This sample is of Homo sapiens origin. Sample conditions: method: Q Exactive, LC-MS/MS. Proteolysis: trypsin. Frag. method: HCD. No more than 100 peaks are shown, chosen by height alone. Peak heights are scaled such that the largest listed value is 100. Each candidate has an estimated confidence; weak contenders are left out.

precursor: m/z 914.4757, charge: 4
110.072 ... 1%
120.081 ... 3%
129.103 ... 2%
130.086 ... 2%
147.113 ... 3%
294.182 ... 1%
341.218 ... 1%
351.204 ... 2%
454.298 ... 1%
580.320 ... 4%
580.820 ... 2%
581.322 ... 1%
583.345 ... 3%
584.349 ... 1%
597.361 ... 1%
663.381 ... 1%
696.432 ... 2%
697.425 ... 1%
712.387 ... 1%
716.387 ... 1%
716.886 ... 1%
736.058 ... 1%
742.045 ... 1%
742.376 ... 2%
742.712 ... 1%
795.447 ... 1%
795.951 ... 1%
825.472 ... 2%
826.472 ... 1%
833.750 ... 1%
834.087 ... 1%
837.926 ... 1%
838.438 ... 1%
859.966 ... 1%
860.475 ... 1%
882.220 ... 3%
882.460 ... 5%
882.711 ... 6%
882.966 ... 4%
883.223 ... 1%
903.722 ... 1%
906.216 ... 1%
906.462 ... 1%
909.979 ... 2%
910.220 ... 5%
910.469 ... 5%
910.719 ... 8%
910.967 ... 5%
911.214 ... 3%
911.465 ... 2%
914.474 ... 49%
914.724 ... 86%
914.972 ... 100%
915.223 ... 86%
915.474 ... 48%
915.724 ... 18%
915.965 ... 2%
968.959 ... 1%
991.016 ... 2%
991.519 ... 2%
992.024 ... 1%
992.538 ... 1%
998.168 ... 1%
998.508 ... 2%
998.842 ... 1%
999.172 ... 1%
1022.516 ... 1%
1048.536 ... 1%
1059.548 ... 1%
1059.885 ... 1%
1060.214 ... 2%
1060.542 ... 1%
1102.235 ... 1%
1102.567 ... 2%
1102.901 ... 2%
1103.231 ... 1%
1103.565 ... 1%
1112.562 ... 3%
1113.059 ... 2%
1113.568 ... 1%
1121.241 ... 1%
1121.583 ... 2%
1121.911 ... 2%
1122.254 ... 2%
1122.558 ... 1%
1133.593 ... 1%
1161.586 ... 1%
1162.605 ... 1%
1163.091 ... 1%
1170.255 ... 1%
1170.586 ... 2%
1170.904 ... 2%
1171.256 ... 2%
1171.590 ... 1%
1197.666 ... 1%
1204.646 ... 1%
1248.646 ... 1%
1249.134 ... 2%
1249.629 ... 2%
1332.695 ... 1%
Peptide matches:
- EVRLVPGRHDIAFVEFDNEVQAGAARDALQGFK, probability 0.99
PTMs: none
Molecular formula: C162H252N48O49
Mass error: +0.9 ppm
Share of listed intensity explained: 77%
From protein: U1 small nuclear ribonucleoprotein A (SNRPA, P09012)
Position in protein: 236-268
Taxon: Homo sapiens
Observed mass: 3653.874 Da
Stretches of unproven order: E1-V5, P6-D10, I11-V14, F16-D17, N18-E19, G23-D27, A28-L29
Assigned peaks:
prec^4+2i	914.972
prec^4+i	914.724
prec^4+3i	915.223
prec^4	914.474
prec-17^4+2i	910.719
prec-17^4+i	910.469
prec-17^4	910.220
prec-17^4+3i	910.967
b10^2	580.320
imm. F	120.081
y1	147.113
b19^2	1112.562
b31^3+2i	1121.911
b19^3+i	742.376
b19^2+i	1113.059
prec-18^4	909.979
b31^3+i	1121.583
b10^2+i	580.820
b17^2	991.016
b30^3+i	1102.567
b17^2+i	991.519
b32^3+i	1170.586
b30^3+2i	1102.901
y1-18	129.103
b29^3+2i	1060.214
y1-17	130.086
y3	351.204
b27^3+i	998.508
b31^3+3i	1122.254
b30^3+3i	1103.231
b19^2+2i	1113.568
b15^2	859.966
b29^3+i	1059.885
b31^3	1121.241
b30^3	1102.235
b17^2+2i	992.024
b15^2+i	860.475
y16^2	837.926
y23^2	1248.646
b19^3	742.045
b14^2	795.447
y12	1204.646
b29^3	1059.548
b27^3+3i	999.172
b27^3	998.168
y2	294.182
b14^2+i	795.951
b29^3+3i	1060.542
y14^2+i	716.886
b5	597.361
b27^3+2i	998.842
y6	663.381
y13	1332.695
y14^2	716.387
y11	1133.593
b32^3	1170.255
b19^3+2i	742.712
imm. H	110.072
b10^2+2i	581.322